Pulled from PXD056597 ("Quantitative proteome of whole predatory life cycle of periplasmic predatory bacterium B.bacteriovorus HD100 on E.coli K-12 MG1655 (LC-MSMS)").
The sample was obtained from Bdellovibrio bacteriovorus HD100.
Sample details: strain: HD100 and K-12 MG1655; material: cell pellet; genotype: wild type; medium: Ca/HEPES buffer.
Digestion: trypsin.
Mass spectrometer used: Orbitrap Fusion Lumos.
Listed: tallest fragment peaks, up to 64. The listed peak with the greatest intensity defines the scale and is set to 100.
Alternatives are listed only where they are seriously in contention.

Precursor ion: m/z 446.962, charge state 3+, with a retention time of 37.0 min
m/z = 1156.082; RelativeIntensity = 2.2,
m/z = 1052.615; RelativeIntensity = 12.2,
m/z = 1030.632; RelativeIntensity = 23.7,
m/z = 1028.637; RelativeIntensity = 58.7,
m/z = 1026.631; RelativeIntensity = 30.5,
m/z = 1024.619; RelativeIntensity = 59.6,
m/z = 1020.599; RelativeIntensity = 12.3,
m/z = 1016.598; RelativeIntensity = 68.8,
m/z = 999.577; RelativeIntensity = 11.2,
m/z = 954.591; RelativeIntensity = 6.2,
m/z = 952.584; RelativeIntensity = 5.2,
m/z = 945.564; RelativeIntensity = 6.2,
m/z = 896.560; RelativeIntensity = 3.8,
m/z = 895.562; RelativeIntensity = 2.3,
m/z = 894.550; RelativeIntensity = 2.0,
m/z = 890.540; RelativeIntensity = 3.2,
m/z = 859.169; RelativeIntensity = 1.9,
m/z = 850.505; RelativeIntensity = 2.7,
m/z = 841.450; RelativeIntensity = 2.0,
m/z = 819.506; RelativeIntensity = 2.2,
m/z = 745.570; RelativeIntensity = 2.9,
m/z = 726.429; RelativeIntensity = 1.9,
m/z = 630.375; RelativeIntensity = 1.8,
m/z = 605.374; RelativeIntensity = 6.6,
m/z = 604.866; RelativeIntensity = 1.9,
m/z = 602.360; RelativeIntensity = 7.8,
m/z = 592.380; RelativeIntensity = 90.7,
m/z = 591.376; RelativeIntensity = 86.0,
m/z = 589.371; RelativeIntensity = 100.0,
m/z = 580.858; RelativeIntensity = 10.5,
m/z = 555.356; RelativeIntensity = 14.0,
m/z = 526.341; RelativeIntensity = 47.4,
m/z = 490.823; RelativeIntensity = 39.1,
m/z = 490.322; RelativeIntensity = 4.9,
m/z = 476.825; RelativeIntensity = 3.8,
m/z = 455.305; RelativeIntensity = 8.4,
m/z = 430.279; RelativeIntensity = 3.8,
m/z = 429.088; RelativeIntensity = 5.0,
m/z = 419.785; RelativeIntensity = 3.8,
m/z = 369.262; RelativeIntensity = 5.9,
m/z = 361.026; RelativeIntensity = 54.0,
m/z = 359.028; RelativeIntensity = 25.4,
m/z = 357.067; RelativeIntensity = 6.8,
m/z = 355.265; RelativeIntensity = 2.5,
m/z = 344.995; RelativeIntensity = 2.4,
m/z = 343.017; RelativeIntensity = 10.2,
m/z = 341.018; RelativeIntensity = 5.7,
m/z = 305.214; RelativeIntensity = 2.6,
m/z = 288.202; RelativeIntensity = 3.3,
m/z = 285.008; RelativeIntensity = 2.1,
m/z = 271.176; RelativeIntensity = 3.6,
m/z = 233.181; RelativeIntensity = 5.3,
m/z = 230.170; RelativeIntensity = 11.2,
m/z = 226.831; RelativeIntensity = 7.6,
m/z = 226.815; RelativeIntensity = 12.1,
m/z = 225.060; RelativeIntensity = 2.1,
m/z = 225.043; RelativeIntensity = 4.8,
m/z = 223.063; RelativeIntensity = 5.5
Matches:
- [+304.2071]-K[+304.2071]TAAAIR | 90%
Chemical formula: C47[13C]14H109N13[15N]4O15
Matched intensity: 13%
Bonds covered: 5 of 6
Source protein: Putative membrane protein with protease subunit (Bd2675, Q6MJU3)
Organism: Bdellovibrio bacteriovorus
Matched peaks: y2 +IR (288.202), y4 +AA (430.279), y6 +TA (602.360), b1(2+) +[+304.2071]-K[+304.2071] (369.262), b2(2+) +T (419.785), b3(2+) +A (455.305), b4(2+) +A (490.823), b5(2+) +A (526.341), y2-17 (271.176), cleaved tag (305.214)